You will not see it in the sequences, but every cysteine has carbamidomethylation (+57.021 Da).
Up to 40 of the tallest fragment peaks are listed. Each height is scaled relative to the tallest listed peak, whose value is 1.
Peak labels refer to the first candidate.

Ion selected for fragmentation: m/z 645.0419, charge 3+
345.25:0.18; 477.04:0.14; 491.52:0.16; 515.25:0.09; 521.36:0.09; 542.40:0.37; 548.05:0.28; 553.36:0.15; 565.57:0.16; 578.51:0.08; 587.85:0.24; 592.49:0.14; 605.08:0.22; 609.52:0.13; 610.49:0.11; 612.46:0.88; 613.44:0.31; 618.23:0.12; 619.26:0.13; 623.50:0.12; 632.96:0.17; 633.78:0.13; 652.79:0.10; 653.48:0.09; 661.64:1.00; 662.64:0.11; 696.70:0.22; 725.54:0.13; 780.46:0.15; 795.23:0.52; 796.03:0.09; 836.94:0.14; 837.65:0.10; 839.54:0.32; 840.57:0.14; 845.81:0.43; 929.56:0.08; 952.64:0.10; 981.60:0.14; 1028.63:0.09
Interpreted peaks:
m/z 345.25: y3 +TPK
m/z 515.25: y5 +GL
m/z 612.46: y6 +P
m/z 725.54: y7 +L
m/z 839.54: y8 +N
m/z 952.64: y9 +I
m/z 477.04: y9++
m/z 696.70: y13++
m/z 542.40: b5
m/z 981.60: b9
m/z 491.52: b9++
m/z 548.05: b10++ +I
m/z 605.08: b11++ +N
m/z 661.64: b12++ +L
m/z 795.23: b15++ +PGL
m/z 845.81: b16++ +T
m/z 613.44: y6 isotope
m/z 840.57: y8 isotope
Top candidate: KSVNIPNVEINLPGLTPK
Confidence: good
Modifications: none | Calculated monoisotopic mass: 1932.1044 Da | Intensity explained: 67% | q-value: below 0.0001 | Neutral mass: 1932.104 Da | Residues whose order the peaks leave open: K1-I5, P6-E9, G14-L15, P17-K18

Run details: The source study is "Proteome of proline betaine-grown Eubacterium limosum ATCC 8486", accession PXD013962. Derived from Eubacterium limosum. Sample details: strain: ATCC 8486; material: cells; medium: defined medium with 50 mM proline betaine; treatment: growth substrate proline betaine. The protease here was trypsin. Acquisition instrument: Orbitrap Fusion. Fragments were measured at unit resolution, so match them within 0.5 m/z.